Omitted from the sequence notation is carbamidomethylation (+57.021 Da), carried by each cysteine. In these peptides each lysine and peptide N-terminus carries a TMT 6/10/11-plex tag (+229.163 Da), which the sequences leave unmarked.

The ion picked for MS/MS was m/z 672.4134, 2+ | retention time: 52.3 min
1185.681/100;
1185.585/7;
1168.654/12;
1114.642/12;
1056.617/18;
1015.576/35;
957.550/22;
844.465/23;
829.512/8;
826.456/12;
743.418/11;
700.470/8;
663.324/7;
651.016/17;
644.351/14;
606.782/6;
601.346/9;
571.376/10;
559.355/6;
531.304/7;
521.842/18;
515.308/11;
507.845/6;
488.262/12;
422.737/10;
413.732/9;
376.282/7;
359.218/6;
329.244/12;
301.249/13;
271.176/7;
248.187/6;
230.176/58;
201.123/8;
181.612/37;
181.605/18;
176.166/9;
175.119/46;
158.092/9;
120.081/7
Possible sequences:
1) VGEEVTLVLR - 0.99
Elemental formula: C57[13C]4H107N14[15N]O18
Theoretical neutral mass: 1342.8023 Da
Share of listed intensity explained: 38%
Bond coverage: 8 of 9
From protein: Ribosome maturation factor RimP (rimP, P0A8B0)
Organism: Escherichia coli
Measured neutral mass: 1342.812 Da
Order not fixed by the main ion series: G2-E3
Fragment ions:
175.12: y1
700.47: y6
829.51: y7
1015.58: y9
329.24: b1
515.31: b3
644.35: b4
743.42: b5
844.47: b6
957.55: b7
1056.62: b8
158.09: y1-NH3
271.18: y2-NH3
826.46: b6-H2O
301.25: a1

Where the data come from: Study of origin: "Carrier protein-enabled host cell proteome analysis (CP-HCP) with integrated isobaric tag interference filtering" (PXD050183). The origin of the sample is Escherichia coli. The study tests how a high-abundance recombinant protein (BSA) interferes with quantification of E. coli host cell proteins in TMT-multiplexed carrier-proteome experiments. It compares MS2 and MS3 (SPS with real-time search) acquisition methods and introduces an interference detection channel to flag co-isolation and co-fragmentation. Protein cleavage by trypsin. MS/MS on Orbitrap Fusion, fragmentation by HCD.